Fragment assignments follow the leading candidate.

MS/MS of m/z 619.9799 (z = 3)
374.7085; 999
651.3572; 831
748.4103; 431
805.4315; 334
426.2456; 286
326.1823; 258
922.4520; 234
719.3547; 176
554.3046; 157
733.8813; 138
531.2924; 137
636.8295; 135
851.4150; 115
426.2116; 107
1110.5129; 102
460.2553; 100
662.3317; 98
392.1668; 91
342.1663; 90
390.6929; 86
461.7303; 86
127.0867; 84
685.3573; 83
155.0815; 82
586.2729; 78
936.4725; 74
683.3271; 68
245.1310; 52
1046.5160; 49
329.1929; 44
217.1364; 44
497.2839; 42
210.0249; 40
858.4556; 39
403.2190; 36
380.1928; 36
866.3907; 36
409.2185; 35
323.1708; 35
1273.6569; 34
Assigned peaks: y3 +PGR at 329.1929, y4 +P at 426.2456, y5 +A at 497.2839, y6 +G at 554.3046, y7 +P at 651.3572, y7^2+ at 326.1823, y8 +P at 748.4103, y8^2+ at 374.7085, y9 +G at 805.4315, y9^2+ at 403.2190, y10 +M at 936.4725, y14^2+ at 636.8295, y15^2+ +P at 685.3573, y16^2+ +P at 733.8813, b2 +LM at 245.1310, b3 +M(+15.99) at 392.1668, b5 +PP at 586.2729, b6 +P at 683.3271, b8 +PA at 851.4150, b9 +A at 922.4520, b11 +MG at 1110.5129, y4-NH3 at 409.2185, b9-CH4SO at 858.4556, b11-CH4SO at 1046.5160, a2 at 217.1364, int(GP-CO) at 127.0867, int(GP) at 155.0815, int(PPGA) at 323.1708, int(PPPPA) at 460.2553, int(PPPPAA) at 531.2924
Interpretation: LMM(+15.99)PPPPAAMGPPGAPPGR - highly likely, 95%
Molecular formula: C82H132N22O21S3 | Calculated monoisotopic mass: 1856.9100 Da | Error: +4.3 ppm | Intensity explained: 87% | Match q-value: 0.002 | Organism: Homo sapiens | Precursor neutral mass: 1856.918 Da | Order not fixed by the main ion series: L1-M2, P7-A8, P17-R19

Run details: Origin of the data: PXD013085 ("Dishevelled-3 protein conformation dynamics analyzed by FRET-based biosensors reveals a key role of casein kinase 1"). The biological source of the sample is Homo sapiens. Sample conditions: strain: HEK293; material: immunoprecipitated FLAG-DVL3 gel band from cells; genotype: FLAG-DVL3 overexpression; extract: in-gel trypsin/chymotrypsin digest, unenriched; method: nanoLC-MS/MS DDA HCD, 65 min gradient. Peptides were produced with trypsin as the protease. Fragmentation technique: HCD.